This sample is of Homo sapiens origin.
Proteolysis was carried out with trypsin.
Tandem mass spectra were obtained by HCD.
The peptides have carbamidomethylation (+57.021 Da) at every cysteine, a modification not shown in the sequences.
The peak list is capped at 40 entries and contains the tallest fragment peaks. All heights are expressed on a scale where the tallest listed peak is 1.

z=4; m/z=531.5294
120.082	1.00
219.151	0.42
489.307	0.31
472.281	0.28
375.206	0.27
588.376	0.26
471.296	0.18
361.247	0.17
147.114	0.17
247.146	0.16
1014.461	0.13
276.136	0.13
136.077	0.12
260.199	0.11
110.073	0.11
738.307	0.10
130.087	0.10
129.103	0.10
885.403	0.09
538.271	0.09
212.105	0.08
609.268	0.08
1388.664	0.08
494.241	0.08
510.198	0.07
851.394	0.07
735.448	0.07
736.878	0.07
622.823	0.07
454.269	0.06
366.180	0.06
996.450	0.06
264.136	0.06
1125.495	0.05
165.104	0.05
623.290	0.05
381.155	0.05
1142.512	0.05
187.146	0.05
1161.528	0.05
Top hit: VFQYIDLHQDEFVQTLK
P(correct): 0.99
Elemental formula: C99H147N23O29
Theoretical neutral mass: 2122.0735 Da
Bond coverage: 11 of 16
Organism: Homo sapiens
Order taken from the database: V1-F2, D6-L7, H8-E11
Fragment assignments:
- H immonium, 110.073
- F immonium, 120.082
- y1-H2O, 129.103
- y1-NH3, 130.087
- Y immonium, 136.077
- y1, 147.114
- a2, 219.151
- b2, 247.146
- y2, 260.199
- internal FQ, 276.136
- y3, 361.247
- internal DLH, 366.180
- b3, 375.206
- internal HQD, 381.155
- y4-H2O, 471.296
- y4-NH3, 472.281
- y4, 489.307
- internal DLHQ, 494.241
- internal HQDE, 510.198
- b4, 538.271
- y5, 588.376
- y10^2, 622.823
- y6, 735.448
- y12^2, 736.878
- b11, 1388.664